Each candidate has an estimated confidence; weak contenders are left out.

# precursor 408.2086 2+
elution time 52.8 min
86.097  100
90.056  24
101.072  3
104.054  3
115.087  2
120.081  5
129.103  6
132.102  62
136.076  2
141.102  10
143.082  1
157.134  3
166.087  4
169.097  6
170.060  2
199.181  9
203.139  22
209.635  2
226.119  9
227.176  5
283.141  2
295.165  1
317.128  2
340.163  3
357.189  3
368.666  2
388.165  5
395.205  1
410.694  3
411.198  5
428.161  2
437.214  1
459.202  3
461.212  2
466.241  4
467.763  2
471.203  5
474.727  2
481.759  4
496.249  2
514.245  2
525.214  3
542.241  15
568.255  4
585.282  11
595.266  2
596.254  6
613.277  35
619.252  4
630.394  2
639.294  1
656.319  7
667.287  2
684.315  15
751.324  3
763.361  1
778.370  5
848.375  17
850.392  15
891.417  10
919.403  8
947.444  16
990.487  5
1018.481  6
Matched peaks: 86.097 (imm. L/I), 101.072 (imm. Q), 104.054 (imm. M), 115.087 (internal AA-CO), 132.102 (y1), 143.082 (internal AA), 203.139 (y2), 226.119 (internal PQ), 340.163 (b3), 411.198 (b4), 514.245 (a5), 525.214 (b5-NH3), 542.241 (b5), 585.282 (a6), 595.266 (b6-H2O), 596.254 (b6-NH3), 613.277 (b6), 656.319 (a7), 667.287 (b7-NH3), 684.315 (b7)
Top hit: NPQAMAAL
ID confidence: 60%
Also possible: APQGGMAAL (30%)
Measured neutral mass: 814.403 Da

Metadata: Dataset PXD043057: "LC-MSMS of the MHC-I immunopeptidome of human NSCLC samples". The sample was obtained from Homo sapiens. The sample: material: lung tumor tissue; clinical group: non-small cell lung carcinoma; extract: MHC class I immunoprecipitation (W6/32), eluted peptides. Was there a digestion step? No, the peptides were measured without protease treatment. The mass spectrometer was orbitrap.